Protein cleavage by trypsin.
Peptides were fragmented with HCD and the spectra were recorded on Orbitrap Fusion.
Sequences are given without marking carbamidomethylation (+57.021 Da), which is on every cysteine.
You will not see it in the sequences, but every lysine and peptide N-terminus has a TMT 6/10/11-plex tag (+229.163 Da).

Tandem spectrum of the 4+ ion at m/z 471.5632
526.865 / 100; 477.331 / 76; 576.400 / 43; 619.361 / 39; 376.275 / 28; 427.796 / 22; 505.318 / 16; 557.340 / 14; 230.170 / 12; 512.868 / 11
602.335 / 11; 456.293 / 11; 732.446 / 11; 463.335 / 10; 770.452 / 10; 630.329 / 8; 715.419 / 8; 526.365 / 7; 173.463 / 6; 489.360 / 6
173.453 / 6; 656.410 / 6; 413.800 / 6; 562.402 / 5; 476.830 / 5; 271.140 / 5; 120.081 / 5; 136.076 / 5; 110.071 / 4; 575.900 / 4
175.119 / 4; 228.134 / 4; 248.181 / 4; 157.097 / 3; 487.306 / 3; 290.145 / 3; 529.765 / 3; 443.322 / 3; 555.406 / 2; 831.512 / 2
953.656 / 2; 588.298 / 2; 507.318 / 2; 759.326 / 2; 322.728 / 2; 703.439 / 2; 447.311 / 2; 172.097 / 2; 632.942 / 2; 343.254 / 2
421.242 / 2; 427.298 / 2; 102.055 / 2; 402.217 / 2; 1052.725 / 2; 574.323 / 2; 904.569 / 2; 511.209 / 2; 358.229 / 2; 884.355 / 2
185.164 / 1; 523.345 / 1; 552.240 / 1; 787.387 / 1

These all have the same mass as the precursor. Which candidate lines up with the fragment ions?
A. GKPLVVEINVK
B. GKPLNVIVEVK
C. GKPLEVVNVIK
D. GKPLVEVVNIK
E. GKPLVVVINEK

GKPLVVVINEK (E).

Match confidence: 0.99
Fragment matches: b6(2+) (526.865), b5(2+) (477.331), b7(2+) (576.400), y3 (619.361), y1 (376.275), b4(2+) (427.796), y2 (505.318), cleaved tag (230.170), y3-17 (602.335), y4 (732.446), y4-17 (715.419), int IN (228.134), y2-18 (487.306), y5 (831.512), b5 (953.656), b2(2+) (322.728), b8(2+) (632.942), Imm-E (102.055), b6 (1052.725)